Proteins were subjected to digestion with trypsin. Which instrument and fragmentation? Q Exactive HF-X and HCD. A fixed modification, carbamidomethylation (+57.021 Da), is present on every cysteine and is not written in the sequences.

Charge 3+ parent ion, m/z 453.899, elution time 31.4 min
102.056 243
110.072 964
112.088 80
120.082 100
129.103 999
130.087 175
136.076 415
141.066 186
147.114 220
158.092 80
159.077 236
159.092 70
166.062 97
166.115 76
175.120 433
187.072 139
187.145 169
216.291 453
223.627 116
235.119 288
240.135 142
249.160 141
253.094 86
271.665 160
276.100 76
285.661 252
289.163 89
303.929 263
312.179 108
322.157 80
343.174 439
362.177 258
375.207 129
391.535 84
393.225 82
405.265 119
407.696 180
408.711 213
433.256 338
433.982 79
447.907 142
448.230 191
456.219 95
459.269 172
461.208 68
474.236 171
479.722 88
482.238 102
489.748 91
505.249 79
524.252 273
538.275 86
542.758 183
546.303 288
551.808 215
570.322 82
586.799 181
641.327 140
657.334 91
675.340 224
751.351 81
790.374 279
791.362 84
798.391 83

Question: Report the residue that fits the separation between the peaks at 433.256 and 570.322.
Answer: That is a gap of 137.066, so it matches histidine (H) (residue mass 137.059).

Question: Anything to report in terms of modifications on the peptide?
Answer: No reportable modification.

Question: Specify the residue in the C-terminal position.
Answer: R = arginine.

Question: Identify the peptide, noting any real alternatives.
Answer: RYLHDESGLNR - 99%

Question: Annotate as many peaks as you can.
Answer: imm(E) at 102.056 | imm(H) at 110.072 | imm(R-NH3) at 112.088 | imm(Y) at 136.076 | y1-NH3 at 158.092 | y1 at 175.120 | b4^2 at 285.661 | y2 at 289.163 | b5^2 at 343.174 | a3 at 405.265 | b6^2 at 407.696 | b3 at 433.256 | y4 at 459.269 | b8^2 at 479.722 | y5 at 546.303 | b4 at 570.322 | y6-H2O at 657.334 | y6 at 675.340 | y7 at 790.374

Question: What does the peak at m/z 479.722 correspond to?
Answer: The m/z 479.722 peak is b8^2, meaning the first 8 residues (RYLHDESG), charge 2+.

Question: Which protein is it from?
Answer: Septin-2 (Septin2, P42208), residues 128 to 138.